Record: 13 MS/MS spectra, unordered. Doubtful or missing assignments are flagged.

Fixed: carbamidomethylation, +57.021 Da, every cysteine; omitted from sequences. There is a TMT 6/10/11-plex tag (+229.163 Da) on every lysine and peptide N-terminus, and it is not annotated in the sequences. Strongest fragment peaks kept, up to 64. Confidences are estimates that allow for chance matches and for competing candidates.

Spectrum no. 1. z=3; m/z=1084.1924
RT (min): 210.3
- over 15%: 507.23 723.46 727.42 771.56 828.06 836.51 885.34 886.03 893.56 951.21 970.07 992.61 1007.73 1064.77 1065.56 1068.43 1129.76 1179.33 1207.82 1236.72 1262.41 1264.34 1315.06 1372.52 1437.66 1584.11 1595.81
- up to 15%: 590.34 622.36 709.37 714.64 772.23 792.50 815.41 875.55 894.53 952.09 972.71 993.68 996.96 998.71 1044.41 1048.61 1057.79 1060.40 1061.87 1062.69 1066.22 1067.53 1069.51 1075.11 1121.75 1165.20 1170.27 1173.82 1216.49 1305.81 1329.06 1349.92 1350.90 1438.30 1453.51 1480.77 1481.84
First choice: DGTSHPAMCLQNIDMLDEVGLTDMK with an M+1 precursor (98%)
PTMs: only the fixed ones | Share of listed intensity explained: 74% | Cleavages seen: 17 of 24
Annotation:
y2+	507.23
y3+	622.36
y4+	723.46
y5+	836.51
y6+	893.56
y7+	992.61
y8+	1121.75
y9+	1236.72
y10+	1349.92
y11+	1480.77
y12+	1595.81
y20++	1262.41
y24++	1453.51
b4+	590.34
b5+	727.42
b11++	714.64
b12++	771.56
b13++	828.06
b14++	885.34
b15++	951.21
b16++	1007.73
b17++	1064.77
b18++	1129.76
b19++	1179.33
b20++	1207.82
b21++	1264.34
b22++	1315.06
b23++	1372.52
b24++	1437.66
y6-H2O+	875.55
b5-H2O+	709.37
b16-H2O++	998.71
b19-H2O++	1170.27
b22-H2O++	1305.81
y6+ M+1	894.53
y7+ M+1	993.68
y10+ M+1	1350.90
y11+ M+1	1481.84

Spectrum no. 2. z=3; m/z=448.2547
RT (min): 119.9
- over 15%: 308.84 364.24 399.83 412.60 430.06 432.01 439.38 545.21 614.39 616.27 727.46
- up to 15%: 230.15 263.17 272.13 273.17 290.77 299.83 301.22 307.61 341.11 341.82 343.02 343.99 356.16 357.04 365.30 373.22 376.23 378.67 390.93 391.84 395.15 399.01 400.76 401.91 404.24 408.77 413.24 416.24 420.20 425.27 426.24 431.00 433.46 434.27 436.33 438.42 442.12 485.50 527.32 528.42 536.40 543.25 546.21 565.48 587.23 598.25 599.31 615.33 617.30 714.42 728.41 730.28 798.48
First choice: EALALAN[Deamidated]GTPR (85%)
PTMs: deamidation on N7 | Share of listed intensity explained: 53% | Cleavages seen: 6 of 10 | Taxon: Rattus norvegicus
Annotation:
y2+	272.13
y3+	373.22
y5+	545.21
y6+	616.27
y6++	308.84
b3+	543.25
b4+	614.39
b5+	727.46
b5++	364.24
b6++	399.83
y4+ or b2+	430.06
b9-H2O++ or y5-H2O+	527.32
y5+ M+1	546.21
b4+ M+1	615.33
y6+ M+1	617.30
b5+ M+1	728.41

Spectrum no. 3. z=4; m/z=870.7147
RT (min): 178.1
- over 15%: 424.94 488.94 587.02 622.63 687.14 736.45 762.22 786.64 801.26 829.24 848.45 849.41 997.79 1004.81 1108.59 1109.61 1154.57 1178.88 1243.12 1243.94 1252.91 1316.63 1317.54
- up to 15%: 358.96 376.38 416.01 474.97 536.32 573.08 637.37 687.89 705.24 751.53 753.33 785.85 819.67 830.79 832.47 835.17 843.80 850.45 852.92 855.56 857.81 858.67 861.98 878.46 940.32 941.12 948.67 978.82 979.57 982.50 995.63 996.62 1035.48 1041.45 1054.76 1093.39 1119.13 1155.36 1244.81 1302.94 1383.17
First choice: EKPYPVAEVEQ[Deamidated]LDRLEEFPNTCK (85%)
PTMs: deamidation on Q11 | Share of listed intensity explained: 59% | Cleavages seen: 17 of 22
Annotation:
y1+	376.38
y2+	536.32
y3+	637.37
y4+	751.53
y5+	848.45
y5++	424.94
y6+	995.63
y10++	762.22
y11++	819.67
y15++	1054.76
y16++	1119.13
y17++	1154.57
y19++	1252.91
y21++	1383.17
y22+++	1041.45
b2++	358.96
b4++	488.94
b6++	587.02
b7++	622.63
b8++	687.14
b9++	736.45
b10++	801.26
b13++	979.57
b16++	1178.88
b17++	1243.12
b17+++	829.24
b18++	1316.63
b18+++	878.46
b21+++	982.50
a4+ or b20+++	948.67
y6+ M+1	996.62

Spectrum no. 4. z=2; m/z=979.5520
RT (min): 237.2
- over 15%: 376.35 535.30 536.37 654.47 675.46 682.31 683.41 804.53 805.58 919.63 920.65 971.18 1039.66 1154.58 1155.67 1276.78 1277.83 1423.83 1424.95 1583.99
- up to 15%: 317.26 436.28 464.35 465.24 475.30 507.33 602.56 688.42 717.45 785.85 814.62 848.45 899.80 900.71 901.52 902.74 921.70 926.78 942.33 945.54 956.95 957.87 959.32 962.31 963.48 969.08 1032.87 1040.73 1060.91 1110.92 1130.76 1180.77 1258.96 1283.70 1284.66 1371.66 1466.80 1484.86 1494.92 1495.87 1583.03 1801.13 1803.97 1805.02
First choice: SFAFPFLDESIVK (99%)
PTMs: only the fixed ones | Share of listed intensity explained: 55% | Cleavages seen: 9 of 12 | Taxon: Rattus norvegicus
Annotation:
y1+	376.35
y2+	475.30
y4+	675.46
y5+	804.53
y6+	919.63
y9+	1276.78
y10+	1423.83
y11+	1494.92
b1+	317.26
b2+	464.35
b3+	535.30
b4+	682.31
b7+	1039.66
b8+	1154.58
b9+	1283.70
b12+	1583.03
b11-NH3+	1466.80
a2+	436.28
a3+	507.33
a4+	654.47
b3+ M+1	536.37
b4+ M+1	683.41
y6+ M+1	920.65
b7+ M+1	1040.73
b8+ M+1	1155.67
b9+ M+1	1284.66

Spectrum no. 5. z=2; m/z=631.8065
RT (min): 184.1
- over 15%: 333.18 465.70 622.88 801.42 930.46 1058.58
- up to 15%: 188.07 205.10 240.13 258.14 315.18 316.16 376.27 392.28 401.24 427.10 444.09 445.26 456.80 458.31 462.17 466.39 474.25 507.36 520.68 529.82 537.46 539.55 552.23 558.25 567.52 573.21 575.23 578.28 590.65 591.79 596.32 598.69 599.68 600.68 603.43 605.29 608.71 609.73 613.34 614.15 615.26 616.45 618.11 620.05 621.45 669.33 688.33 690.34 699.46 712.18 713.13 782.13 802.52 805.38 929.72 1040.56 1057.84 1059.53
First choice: EVDDLEQW (99%)
PTMs: only the fixed ones | Share of listed intensity explained: 64% | Cleavages seen: 6 of 7 | Taxon: Rattus norvegicus
Annotation:
y1+	205.10
y2+	333.18
y3+	462.17
y4+	575.23
b2+	458.31
b3+	573.21
b4+	688.33
b5+	801.42
b6+	930.46
b7+	1058.58
y1-NH3+	188.07
y2-H2O+	315.18
y3-H2O+	444.09
y3-NH3+	445.26
y4-NH3+	558.25
b7-H2O+	1040.56
parent-H2O++	622.88
b5+ M+1	802.52
b7+ M+1	1059.53

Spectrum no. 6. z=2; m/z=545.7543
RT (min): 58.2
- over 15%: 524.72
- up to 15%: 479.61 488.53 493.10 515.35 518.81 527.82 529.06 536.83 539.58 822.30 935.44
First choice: EESSCIH (60%)
Annotation:
b5+	822.30
b6+	935.44
parent-H2O++	536.83

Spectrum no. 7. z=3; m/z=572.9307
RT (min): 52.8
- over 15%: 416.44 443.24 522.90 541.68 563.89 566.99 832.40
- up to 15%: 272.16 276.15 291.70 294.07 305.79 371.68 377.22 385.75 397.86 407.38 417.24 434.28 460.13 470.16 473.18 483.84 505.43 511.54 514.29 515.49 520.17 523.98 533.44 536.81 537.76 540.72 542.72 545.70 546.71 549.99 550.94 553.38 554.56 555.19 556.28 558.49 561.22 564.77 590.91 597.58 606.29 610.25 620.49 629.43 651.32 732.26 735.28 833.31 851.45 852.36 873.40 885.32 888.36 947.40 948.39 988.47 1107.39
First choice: AN[Deamidated]GHCDPETQTTR (95%)
PTMs: deamidation on N2 | Share of listed intensity explained: 44% | Cleavages seen: 9 of 12 | Taxon: Rattus norvegicus
Annotation:
y2+	276.15
y3+	377.22
y5+	606.29
y6+	735.28
y7+	832.40
y8+	947.40
y9+	1107.39
y9++	554.56
y11++	651.32
b3+	473.18
b4+	610.25
b4++	305.79
b5++	385.75
b6+	885.32
b6++	443.24
parent-H2O+++	566.99
y7+ M+1	833.31
y8+ M+1	948.39

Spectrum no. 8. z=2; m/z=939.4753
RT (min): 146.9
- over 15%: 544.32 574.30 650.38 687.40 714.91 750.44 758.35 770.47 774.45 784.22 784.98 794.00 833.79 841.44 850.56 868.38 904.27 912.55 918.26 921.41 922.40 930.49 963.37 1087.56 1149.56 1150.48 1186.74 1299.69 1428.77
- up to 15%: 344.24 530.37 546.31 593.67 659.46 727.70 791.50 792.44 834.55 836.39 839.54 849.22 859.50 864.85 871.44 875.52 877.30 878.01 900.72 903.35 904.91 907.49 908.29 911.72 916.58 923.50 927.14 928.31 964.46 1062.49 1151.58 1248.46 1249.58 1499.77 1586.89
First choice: VQREETDVLEASLC (99%)
PTMs: only the fixed ones | Share of listed intensity explained: 31% | Cleavages seen: 8 of 13 | Taxon: Rattus norvegicus
Annotation:
y7+	791.50
b5+	871.44
b7+	1087.56
b7++	544.32
b8+	1186.74
b9+	1299.69
b9++	650.38
b10+	1428.77
b10++	714.91
b11+	1499.77
b11++	750.44
b12+	1586.89
b12++	794.00
b13++	850.56
parent-H2O++	930.49

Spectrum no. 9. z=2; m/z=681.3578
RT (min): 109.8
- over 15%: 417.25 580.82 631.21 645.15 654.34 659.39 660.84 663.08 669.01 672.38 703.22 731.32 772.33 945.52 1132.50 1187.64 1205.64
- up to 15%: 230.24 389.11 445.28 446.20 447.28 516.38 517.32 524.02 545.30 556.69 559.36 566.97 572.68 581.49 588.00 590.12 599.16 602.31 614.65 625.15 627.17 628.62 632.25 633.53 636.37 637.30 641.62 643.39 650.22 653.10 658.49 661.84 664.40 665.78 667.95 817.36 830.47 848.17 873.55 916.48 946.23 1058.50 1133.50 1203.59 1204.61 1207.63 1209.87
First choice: SEVGEVDLER (99%)
PTMs: only the fixed ones | Share of listed intensity explained: 39% | Cleavages seen: 8 of 9 | Taxon: Rattus norvegicus
Annotation:
y3+	417.25
y5+	631.21
y7+	817.36
y8+	916.48
b2+	446.20
b3+	545.30
b4+	602.31
b5+	731.32
b6+	830.47
b7+	945.52
b8+	1058.50
b9+	1187.64
parent-H2O++	672.38
y5+ M+1	632.25

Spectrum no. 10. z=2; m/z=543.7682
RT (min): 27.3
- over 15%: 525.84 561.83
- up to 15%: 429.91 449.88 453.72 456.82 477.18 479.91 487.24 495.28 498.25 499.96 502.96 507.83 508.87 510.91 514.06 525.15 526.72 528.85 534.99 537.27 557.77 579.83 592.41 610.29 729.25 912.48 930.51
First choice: QHDAACR (65%)
Annotation:
b2+	495.28
b3+	610.29
y4+ or b2-H2O+	477.18
parent-H2O++	534.99

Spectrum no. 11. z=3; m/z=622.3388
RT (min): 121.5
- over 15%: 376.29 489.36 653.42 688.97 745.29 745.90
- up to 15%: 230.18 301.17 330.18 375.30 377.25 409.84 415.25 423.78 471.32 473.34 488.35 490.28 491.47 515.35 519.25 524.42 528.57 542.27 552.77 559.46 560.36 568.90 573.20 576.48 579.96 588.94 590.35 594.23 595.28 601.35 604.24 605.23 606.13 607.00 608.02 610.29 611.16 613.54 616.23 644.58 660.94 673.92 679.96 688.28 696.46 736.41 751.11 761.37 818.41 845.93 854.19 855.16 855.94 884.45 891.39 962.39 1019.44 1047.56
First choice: ANPPSSTYEEALK (99%)
PTMs: only the fixed ones | Share of listed intensity explained: 66% | Cleavages seen: 8 of 12 | Taxon: Rattus norvegicus
Annotation:
y1+	376.29
y2+	489.36
y3+	560.36
y5+	818.41
b2+	415.25
b5+	696.46
b7+	884.45
b8+	1047.56
b8++	524.42
b9++	588.94
b10++	653.42
b11++	688.97
b12++	745.29
y2-H2O+	471.32
b8-H2O++	515.35
b11-H2O++	679.96
y1+ M+1	377.25
y2+ M+1	490.28

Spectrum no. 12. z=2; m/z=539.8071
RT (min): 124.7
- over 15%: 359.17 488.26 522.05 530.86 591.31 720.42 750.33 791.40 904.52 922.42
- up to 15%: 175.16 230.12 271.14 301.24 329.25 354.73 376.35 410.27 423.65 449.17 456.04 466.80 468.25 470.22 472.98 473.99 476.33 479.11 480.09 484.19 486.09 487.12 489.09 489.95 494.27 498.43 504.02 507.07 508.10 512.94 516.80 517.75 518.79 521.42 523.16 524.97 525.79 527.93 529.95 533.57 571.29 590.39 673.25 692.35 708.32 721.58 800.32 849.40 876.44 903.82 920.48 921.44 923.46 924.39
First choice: VFDEAIR (99%)
PTMs: only the fixed ones | Share of listed intensity explained: 63% | Cleavages seen: 6 of 6
Annotation:
y1+	175.16
y3+	359.17
y4+	488.26
y6+	750.33
b1+	329.25
b2+	476.33
b3+	591.31
b4+	720.42
b5+	791.40
b6+	904.52
y2-NH3+	271.14
y4-H2O+	470.22
a1+	301.24
a4+	692.35
parent-H2O++	530.86
y4+ M+1	489.09
b4+ M+1	721.58

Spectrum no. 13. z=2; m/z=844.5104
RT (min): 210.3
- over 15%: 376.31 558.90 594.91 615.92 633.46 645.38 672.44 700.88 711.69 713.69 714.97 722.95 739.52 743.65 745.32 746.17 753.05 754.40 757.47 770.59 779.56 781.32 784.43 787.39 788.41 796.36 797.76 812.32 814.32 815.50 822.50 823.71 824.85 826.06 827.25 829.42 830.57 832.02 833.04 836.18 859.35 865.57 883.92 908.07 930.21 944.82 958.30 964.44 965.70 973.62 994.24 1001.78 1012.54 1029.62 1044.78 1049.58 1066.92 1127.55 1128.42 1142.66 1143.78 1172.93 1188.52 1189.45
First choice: ANMVVDAVLAVK (45%)
Annotation:
y1+	376.31
y6+	829.42
b4+	645.38
b6+	859.35
b7+	930.21
b8+	1029.62
y9+ or b9+	1142.66
y6+ M+1	830.57

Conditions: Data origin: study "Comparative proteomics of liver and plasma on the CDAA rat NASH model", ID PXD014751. Species sampled: Rattus norvegicus. Proteolysis: trypsin. Acquisition: CID on Orbitrap Fusion Lumos. Low-resolution MS/MS; allow 0.5 m/z on fragment masses.